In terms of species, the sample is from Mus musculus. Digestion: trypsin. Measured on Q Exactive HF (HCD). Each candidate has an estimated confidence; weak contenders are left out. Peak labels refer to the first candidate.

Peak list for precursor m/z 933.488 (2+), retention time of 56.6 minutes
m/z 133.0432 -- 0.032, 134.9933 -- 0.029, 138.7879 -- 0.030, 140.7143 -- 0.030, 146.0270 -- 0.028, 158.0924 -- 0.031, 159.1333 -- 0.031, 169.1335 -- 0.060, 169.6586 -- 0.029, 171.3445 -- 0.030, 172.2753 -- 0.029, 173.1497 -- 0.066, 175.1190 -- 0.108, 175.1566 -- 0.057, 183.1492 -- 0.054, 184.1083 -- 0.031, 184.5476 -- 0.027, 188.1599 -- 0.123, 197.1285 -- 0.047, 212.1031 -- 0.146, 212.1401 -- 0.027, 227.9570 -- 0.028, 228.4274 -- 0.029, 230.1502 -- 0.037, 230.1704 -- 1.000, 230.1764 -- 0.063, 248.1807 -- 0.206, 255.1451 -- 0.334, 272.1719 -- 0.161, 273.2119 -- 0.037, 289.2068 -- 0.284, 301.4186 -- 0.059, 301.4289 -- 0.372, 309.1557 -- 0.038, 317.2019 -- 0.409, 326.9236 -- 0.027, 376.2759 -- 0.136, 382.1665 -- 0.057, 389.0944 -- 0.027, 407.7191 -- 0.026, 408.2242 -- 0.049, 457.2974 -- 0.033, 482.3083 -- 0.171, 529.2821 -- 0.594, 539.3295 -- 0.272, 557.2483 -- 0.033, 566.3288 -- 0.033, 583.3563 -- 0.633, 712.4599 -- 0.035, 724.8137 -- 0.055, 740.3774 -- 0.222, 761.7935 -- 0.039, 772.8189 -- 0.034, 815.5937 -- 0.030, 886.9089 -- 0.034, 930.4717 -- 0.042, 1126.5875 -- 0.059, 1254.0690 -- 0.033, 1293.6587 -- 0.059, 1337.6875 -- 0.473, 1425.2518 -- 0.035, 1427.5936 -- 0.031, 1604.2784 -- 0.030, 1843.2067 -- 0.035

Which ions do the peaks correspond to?
158.0924 y1-17, 169.1335 PV-28 internal, 175.1190 y1, 184.1083 PN-28 internal, 197.1285 PV internal, 212.1031 PN internal, 230.1704 whole tag, 255.1451 y2-17, 272.1719 y2, 289.2068 a1, 309.1557 PNP internal, 317.2019 b1, 408.2242 PNPV internal, 482.3083 y4, 529.2821 b3, 566.3288 y5-17, 583.3563 y5, 740.3774 b5, 930.4717 y8, 1126.5875 y10, 1337.6875 y12

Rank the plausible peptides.
[+229.1629]-SPDPNPVMTDTPIPR
Confidence: almost certain

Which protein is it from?
Neogenin (Neo1, P97798), residues 1209 to 1223.

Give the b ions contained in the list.
b1, b3 and b5.